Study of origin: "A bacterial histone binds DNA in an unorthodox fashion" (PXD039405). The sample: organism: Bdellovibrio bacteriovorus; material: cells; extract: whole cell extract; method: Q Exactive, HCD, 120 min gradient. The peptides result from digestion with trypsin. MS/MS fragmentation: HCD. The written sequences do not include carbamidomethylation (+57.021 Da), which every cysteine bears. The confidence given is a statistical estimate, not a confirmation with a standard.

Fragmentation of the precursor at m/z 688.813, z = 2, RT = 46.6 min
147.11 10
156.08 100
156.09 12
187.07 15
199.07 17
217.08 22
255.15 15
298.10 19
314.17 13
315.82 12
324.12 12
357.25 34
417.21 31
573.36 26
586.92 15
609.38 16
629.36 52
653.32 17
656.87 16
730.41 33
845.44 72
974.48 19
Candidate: EGESEDTGNTPIK 0.99
Theoretical neutral mass: 1375.6103 Da; Matched intensity: 51%; Bond coverage: 7 of 12; From protein: Uncharacterized protein (B9G79_04680, A0A1Z3N670); Observed mass: 1375.611 Da; Order not shown by the fragments: E1-G2, E3-S4, G8-T10, P11-I12
Ion assignments: y8 845.44 | y6 629.36 | y3 357.25 | y7 730.41 | internal ES 217.08 | b3-H2O 298.10 | y9 974.48 | internal ES-H2O 199.07 | b2 187.07 | y1 147.11